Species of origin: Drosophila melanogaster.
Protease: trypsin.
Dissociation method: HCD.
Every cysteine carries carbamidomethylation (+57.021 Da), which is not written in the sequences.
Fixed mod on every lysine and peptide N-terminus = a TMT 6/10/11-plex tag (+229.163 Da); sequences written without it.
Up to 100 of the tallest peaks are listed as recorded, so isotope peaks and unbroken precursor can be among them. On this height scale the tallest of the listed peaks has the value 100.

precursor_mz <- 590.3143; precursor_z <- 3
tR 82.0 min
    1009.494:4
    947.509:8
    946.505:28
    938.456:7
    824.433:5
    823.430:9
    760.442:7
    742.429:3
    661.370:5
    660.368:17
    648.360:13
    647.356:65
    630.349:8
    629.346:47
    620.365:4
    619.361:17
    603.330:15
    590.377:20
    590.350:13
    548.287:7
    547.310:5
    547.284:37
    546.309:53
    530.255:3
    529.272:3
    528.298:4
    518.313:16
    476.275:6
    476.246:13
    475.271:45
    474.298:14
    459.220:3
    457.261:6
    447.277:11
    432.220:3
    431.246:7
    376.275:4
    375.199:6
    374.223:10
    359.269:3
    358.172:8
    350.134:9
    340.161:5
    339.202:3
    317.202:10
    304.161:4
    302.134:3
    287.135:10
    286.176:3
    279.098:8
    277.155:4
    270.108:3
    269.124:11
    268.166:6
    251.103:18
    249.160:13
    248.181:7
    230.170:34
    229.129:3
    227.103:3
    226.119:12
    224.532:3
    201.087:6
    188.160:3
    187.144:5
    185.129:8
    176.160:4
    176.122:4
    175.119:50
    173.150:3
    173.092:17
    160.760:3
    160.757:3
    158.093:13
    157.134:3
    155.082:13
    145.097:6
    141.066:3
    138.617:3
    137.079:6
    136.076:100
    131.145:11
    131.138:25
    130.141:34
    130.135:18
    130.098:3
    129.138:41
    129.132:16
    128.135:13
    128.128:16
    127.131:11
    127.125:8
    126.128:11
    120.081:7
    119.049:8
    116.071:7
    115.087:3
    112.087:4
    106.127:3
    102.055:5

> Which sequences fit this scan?
SGTATIADYLATAER (confidence 0.99)

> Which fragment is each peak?
102.055 immonium E
112.087 immonium R-NH3
126.128 reporter ion
127.125 reporter ion
127.131 reporter ion
128.128 reporter ion
128.135 reporter ion
129.132 reporter ion
129.138 reporter ion
130.135 reporter ion
130.141 reporter ion
131.138 reporter ion
131.145 reporter ion
136.076 immonium Y
137.079 immonium Y iso1
145.097 internal-TA-CO
155.082 internal-TA-H2O
157.134 internal-IA-CO
158.093 y1-NH3
173.092 internal-TA
175.119 y1
176.122 y1 iso1
185.129 internal-IA
201.087 internal-AE
230.170 intact tag
249.160 internal-YL-CO
251.103 internal-DY-CO
268.166 internal-ATI-H2O
277.155 internal-YL
279.098 internal-DY
286.176 internal-ATI
287.135 y2-NH3
302.134 internal-TAE
304.161 y2
317.202 b1
350.134 internal-ADY
358.172 y3-NH3
374.223 b2
375.199 y3
447.277 a3
457.261 b3-H2O
459.220 y4-NH3
475.271 b3
476.246 y4
476.275 b3 iso1
518.313 a4
528.298 b4-H2O
529.272 y5-H2O
530.255 y5-NH3
546.309 b4
547.284 y5
547.310 b4 iso1
548.287 y5 iso1
619.361 a5
620.365 a5 iso1
629.346 b5-H2O
630.349 b5-H2O iso1
647.356 b5
648.360 b5 iso1
660.368 y6
661.370 y6 iso1
742.429 b6-H2O
760.442 b6
823.430 y7
824.433 y7 iso1
938.456 y8
946.505 b8
947.509 b8 iso1
1009.494 y9

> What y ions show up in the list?
y1, y2, y3, y4, y5, y6, y7, y8 and y9.

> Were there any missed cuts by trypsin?
No missed cleavages.